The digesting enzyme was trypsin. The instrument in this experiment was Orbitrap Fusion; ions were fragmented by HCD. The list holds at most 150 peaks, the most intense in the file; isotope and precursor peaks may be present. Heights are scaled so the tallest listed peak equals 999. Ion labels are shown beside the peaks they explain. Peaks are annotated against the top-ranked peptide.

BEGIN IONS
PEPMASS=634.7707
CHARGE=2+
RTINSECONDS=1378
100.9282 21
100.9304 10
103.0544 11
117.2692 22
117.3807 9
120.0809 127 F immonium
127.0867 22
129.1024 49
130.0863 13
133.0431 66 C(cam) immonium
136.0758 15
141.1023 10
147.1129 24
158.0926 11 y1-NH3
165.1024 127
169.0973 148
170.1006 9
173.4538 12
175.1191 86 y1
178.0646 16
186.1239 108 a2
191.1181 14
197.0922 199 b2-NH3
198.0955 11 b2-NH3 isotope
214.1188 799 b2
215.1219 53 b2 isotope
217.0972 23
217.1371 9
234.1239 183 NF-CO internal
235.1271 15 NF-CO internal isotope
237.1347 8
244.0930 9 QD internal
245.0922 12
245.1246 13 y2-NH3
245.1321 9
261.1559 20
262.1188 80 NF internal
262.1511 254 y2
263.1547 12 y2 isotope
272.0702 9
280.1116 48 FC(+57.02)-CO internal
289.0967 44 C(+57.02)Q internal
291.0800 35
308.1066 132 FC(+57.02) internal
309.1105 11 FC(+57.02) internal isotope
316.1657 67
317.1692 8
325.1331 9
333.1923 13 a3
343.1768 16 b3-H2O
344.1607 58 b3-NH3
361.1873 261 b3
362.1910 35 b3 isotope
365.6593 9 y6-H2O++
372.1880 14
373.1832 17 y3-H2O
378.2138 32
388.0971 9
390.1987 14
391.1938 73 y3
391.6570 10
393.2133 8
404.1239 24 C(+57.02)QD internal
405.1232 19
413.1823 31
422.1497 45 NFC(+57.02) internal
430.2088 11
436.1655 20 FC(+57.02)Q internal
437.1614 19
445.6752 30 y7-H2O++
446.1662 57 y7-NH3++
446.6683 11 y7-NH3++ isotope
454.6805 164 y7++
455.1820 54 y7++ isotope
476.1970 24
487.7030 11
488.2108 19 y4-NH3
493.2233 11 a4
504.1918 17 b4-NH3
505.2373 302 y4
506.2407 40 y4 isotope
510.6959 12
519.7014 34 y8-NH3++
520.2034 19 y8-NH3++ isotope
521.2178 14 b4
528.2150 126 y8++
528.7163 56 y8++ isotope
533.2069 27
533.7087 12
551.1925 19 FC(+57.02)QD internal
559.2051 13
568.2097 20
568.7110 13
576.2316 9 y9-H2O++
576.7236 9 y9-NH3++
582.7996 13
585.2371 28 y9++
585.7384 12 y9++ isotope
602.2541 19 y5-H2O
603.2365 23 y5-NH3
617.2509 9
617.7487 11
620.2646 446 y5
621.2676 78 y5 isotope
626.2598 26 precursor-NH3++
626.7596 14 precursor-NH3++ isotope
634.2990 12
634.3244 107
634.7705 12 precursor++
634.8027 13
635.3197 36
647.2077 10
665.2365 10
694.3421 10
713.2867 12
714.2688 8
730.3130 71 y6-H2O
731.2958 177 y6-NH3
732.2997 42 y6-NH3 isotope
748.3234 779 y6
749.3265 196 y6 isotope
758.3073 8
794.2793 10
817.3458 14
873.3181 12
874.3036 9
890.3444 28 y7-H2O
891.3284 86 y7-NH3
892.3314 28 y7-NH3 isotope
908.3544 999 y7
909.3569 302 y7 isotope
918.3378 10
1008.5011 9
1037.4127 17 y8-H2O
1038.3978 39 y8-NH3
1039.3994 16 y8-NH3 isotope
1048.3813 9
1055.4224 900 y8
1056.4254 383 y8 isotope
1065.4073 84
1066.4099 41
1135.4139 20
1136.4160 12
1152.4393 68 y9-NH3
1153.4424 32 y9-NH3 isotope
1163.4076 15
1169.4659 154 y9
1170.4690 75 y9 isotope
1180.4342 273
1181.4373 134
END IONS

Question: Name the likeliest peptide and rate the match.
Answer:
1. VNFC(+57.02)QDNESR - near certain